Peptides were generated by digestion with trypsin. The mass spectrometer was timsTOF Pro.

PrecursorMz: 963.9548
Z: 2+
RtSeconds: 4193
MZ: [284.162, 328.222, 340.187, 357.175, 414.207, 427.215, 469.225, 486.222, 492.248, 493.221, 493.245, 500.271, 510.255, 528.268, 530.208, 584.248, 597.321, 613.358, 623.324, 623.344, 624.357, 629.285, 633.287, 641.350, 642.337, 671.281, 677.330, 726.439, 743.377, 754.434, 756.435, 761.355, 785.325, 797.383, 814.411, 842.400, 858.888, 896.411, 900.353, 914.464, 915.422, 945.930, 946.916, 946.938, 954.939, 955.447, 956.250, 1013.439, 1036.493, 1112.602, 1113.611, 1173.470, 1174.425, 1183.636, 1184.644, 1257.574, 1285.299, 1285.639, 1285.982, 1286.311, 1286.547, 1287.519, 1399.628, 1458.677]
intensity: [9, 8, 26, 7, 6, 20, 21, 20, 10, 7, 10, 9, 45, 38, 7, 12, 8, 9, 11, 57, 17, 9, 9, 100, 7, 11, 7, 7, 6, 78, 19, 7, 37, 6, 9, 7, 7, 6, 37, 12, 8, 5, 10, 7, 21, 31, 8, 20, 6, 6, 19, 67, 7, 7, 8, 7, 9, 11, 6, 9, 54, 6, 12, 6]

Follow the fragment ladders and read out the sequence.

Precursor m/z 963.9548, charge 2+, neutral mass 1925.895 Da.

y series, reading in from the C-terminus, initial value water plus a proton (19.018):
y? 469.225: +450.207 = a stretch of undetermined residues
y? 584.248: +115.023 = D
y? 671.281: +87.033 = S
y? 785.325: +114.044 = N
y? 900.353: +115.028 = D
y? 1013.439: +113.086 = L/I
y? 1173.470: +160.031 = C(+57.02)
y? 1286.547: +113.077 = L/I
y? 1399.628: +113.081 = L/I
From: last y ion; to: whole peptide (MH+); difference: 527.27 = a stretch of undetermined residues

b-ion series, N-terminus onward, starting at 1.007 (a proton):
b? 340.187: +339.180 = a stretch of undetermined residues
b? 427.215: +87.028 = S
b? 528.268: +101.053 = T
b? 641.350: +113.082 = L/I
b? 754.434: +113.084 = L/I
b? 914.464: +160.030 = C(+57.02)
b? 1458.677: +544.213 = a stretch of undetermined residues
Beyond the last b ion, up to the whole peptide (MH+, less water): 450.21 = a stretch of undetermined residues

These singly charged ions give only part of the sequence: [339.180 Da]STLLC(+57.02)LDNSD[450.207 Da]. L stands for leucine or isoleucine, which have the same mass.

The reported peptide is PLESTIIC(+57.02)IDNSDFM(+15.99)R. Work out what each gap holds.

The gap of 339.180 is PLE, calculated 339.179.
The gap of 450.207 is FM(+15.99)R, calculated 450.205.
Peptide mass: 1925.886 Da (calculated).

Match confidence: 0.99
Peak assignments:
b6	641.350
b7	754.434
y9	1173.470
b6-H2O	623.344
y10	1286.547
b5-H2O	510.255
b5	528.268
y7	900.353
y6	785.325
p-NH3++	955.447
b3	340.187
p-H2O++	954.939
y3	469.225
b4	427.215
y8	1013.439
b8	914.464
y11	1399.628
y4	584.248
y5	671.281
a6	613.358
a5	500.271
int TII	328.222
y15++	915.422
a7	726.439
y14++	858.888
b13	1458.677